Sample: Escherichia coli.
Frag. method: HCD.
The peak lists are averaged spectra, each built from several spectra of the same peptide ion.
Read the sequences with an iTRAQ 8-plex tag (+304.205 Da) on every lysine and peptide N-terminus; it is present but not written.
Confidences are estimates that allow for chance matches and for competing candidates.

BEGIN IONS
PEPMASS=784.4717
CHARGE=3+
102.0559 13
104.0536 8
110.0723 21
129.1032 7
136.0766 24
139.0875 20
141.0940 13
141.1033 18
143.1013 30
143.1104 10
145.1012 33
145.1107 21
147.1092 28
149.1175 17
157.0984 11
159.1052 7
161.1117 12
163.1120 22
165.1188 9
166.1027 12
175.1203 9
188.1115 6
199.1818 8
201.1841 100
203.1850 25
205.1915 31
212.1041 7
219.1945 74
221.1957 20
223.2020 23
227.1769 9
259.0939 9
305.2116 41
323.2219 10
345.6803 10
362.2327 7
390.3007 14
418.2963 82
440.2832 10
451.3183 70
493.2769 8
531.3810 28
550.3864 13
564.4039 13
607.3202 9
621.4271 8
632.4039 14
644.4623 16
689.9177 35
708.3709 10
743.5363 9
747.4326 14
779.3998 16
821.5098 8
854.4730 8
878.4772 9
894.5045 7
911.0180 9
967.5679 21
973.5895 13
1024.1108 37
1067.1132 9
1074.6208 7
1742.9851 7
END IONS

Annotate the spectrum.
102.0559: Imm-E, 305.2116: tag ion, 390.3007: a_1+, 418.2963: b_1+, 451.3183: y_1+, 531.3810: b_2+, 564.4039: y_2+, 632.4039: y_8++, 644.4623: b_3+, 689.9177: y_9++, 743.5363: b_4+, 747.4326: y_10++, 854.4730: y_12++, 894.5045: b_13++, 911.0180: y_13++, 967.5679: y_14++, 973.5895: b_6+

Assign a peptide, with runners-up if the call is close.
{"ILLVDDDRELTSLLK": 0.99}

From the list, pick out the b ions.
b1, b2, b3, b4, b6 and b13.